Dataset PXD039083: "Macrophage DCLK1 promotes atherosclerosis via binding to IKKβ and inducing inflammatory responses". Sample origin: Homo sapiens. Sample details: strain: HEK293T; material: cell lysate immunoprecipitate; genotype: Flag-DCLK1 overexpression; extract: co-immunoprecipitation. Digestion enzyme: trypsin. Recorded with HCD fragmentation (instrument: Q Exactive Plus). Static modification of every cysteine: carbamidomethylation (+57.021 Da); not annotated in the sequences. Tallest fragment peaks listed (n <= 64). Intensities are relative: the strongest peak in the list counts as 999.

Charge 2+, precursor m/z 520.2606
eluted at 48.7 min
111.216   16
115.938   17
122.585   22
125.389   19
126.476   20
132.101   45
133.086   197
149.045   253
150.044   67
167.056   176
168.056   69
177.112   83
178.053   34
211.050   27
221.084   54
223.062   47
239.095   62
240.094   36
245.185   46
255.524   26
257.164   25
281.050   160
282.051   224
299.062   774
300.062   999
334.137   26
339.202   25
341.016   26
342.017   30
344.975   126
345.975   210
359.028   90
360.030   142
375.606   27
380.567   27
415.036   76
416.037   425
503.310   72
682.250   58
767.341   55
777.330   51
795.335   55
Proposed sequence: M(ox)EFSGGGLLL
Match confidence: 90%
Close rivals: none in contention
Monoisotopic mass: 1038.5056 Da; Precursor mass error: +1.0 ppm; Share of listed intensity explained: 6%; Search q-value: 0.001; From protein: ER membrane protein complex subunit 4 (EMC4, Q5J8M3); Position in protein: 174-183; Taxon: Homo sapiens; Neutral mass: 1038.507 Da; Order not shown by the fragments: M1-G7
Fragment matches: 132.10 = y1, 245.19 = y2, 682.25 = b7, 767.34 = a8, 777.33 = b8-H2O, 795.34 = b8